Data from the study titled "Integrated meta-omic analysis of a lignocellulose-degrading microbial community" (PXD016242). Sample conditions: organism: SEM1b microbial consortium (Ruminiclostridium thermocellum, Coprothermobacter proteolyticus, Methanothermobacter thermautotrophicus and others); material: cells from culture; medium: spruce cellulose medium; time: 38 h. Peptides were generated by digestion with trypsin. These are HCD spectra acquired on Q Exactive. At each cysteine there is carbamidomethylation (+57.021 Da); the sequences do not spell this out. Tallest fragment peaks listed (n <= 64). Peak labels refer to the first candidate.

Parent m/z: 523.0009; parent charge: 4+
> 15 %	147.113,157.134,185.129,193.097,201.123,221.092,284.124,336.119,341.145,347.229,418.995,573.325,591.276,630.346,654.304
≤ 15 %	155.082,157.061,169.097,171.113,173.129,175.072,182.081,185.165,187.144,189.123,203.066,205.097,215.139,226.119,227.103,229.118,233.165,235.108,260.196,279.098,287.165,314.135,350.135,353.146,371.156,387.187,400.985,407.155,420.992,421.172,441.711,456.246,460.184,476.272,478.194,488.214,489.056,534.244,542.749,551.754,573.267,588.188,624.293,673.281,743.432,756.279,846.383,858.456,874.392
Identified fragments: [(147.113, "y1 +K"), (260.196, "y2 +I"), (347.229, "y3 +S"), (476.272, "y4 +E"), (573.325, "y5 +P"), (287.165, "y5²⁺"), (630.346, "y6 +G"), (743.432, "y7 +I"), (441.711, "y8²⁺ +D[Cation:Al]"), (551.754, "y10²⁺ +GY"), (185.129, "b2 +AI"), (387.187, "b4 +SD"), (591.276, "b6 +FG"), (874.392, "b9 +PAD"), (542.749, "y10-H2O²⁺"), (573.267, "b6-H2O"), (157.134, "a2"), (155.082, "int(GP)"), (169.097, "int(PA)"), (171.113, "int(IG)"), (173.129, "int(IS-CO)"), (175.072, "int(SD-CO)"), (193.097, "int(GY-CO)"), (201.123, "int(IS)"), (203.066, "int(SD)"), (205.097, "int(FG)"), (221.092, "int(GY)"), (226.119, "int(GPA)"), (227.103, "int(PE)"), (229.118, "int(DI)"), (284.124, "int(PAD)"), (314.135, "int(PES)"), (341.145, "int(GPAD)"), (350.135, "int(SDF)"), (371.156, "int(GPES)"), (407.155, "int(SDFG)")]
Sequence: AISDFGPADIGYDIGPESIK plus an aluminium ion in place of three protons (+23.958 Da), site not determined 90%
Protein's organism: Coprothermobacter proteolyticus